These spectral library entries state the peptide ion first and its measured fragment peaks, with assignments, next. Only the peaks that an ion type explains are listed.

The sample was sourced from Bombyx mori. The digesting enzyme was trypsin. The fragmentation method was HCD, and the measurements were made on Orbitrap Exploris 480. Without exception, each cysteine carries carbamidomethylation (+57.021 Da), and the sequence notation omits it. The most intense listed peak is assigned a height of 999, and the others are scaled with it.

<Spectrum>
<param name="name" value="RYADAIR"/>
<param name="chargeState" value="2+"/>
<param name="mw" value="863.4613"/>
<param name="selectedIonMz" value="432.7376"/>
<x>112.087 136.076 158.093 175.120 359.242 423.729 424.227 489.212 506.238 545.309 577.274 662.365 690.361 708.371</x>
<RelativeIntensity>168 814 204 999 407 416 628 141 466 132 409 160 148 244</RelativeIntensity>
<label>"immonium R-NH3" "immonium Y" "y1-NH3+" "y1+" "y3+" "parent-H2O++" "parent-NH3++" "b4-NH3+" "b4+" "y5+" "b5+" "a6+" "b6+" "y6+"</label>
</Spectrum>
Certainty: 99%

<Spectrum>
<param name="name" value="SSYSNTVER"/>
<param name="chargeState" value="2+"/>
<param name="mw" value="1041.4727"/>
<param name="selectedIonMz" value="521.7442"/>
<x>136.076 147.077 175.072 175.119 223.108 251.105 304.164 320.125 403.231 504.280 601.295 618.322 687.347 688.329 705.355 851.399 868.418 955.452</x>
<RelativeIntensity>999 232 136 275 174 80 58 92 66 123 43 285 57 96 724 39 359 37</RelativeIntensity>
<label>"immonium Y" "a2+" "b2+" "y1+" "int SY-CO" "int SY" "y2+" "b3-H2O+" "y3+" "y4+" "y5-NH3+" "y5+" "y6-H2O+" "y6-NH3+" "y6+" "y7-NH3+" "y7+" "y8+"</label>
</Spectrum>
Certainty: 99%